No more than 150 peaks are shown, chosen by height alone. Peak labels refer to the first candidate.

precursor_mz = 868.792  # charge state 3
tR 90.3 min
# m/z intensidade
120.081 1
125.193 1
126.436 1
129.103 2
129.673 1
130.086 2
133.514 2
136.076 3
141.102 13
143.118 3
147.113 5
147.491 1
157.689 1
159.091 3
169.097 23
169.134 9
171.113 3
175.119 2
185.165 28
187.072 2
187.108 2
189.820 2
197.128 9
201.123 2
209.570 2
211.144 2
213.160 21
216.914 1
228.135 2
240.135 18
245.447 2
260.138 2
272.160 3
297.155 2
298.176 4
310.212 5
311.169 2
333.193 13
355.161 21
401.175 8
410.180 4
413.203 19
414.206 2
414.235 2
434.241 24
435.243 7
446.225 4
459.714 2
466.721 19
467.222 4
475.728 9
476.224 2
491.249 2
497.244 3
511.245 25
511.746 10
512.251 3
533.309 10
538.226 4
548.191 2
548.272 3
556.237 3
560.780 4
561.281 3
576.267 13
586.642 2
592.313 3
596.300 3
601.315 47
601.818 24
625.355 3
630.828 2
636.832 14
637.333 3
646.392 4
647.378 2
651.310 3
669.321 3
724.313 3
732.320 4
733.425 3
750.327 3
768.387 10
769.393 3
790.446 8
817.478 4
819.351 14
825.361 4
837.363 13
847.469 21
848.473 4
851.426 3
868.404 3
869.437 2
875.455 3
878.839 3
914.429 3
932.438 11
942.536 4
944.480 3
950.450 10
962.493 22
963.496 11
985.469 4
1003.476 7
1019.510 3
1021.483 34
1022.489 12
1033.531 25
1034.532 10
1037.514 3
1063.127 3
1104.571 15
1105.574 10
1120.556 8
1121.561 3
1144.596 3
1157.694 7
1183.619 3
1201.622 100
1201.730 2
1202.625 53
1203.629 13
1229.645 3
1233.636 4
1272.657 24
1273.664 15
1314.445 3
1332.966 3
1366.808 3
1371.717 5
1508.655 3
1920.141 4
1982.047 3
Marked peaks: 147.113 y1, 333.193 y2, 434.241 y3, 533.309 y4, 646.392 y5, 733.425 y6, 790.446 y7, 847.469 y8, 1033.531 y10, 1104.571 y11, 1201.622 y12, 601.315 y12^2, 1272.657 y13, 636.832 y13^2, 1371.717 y14, 213.160 b2, 310.212 b3, 625.355 b6, 875.455 b8, 1233.636 b12, 129.103 y1-H2O, 130.086 y1-NH3, 1183.619 y12-H2O, 592.313 y12-H2O^2, 944.480 b9-H2O, 1144.596 b11-H2O, 185.165 a2, 141.102 AP-CO internal, 143.118 AV-CO internal, 169.097 AP internal, 169.134 PV-CO internal, 171.113 AV internal, 187.072 AD internal, 197.128 PV internal, 201.123 VT internal, 211.144 LP internal, 240.135 APA internal, 272.160 SLA internal, 298.176 PVT internal, 311.169 APAA internal, 355.161 PAAD internal, 413.203 PVTD internal, 576.267 PVTDY internal, 136.076 imm Y, 159.091 imm W, 414.206 PVTD internal 13C, 435.243 y3 13C, 601.818 y12^2 13C, 637.333 y13^2 13C, 848.473 y8 13C, 1034.532 y10 13C, 1105.574 y11 13C, 1202.625 y12 13C, 1203.629 y12 13C2, 1273.664 y13 13C
ID: VLPVTDYSSSLAVAPAADGGSIVTWK (confidence 0.98)
Molecular formula: C118H186N28O38 | Intensity explained: 63% | Bond coverage: 17 of 25 | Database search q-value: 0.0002 | Source protein: MxaD family protein (THSYN_32730, A0A2K8UJH2) | Taxon: Candidatus Thiodictyon

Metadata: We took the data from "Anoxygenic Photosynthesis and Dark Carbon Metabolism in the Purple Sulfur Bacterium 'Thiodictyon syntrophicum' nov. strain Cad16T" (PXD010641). The sample derives from Candidatus Thiodictyon syntrophicum str. Cad16. Protease: trypsin. Measured on Q Exactive (HCD).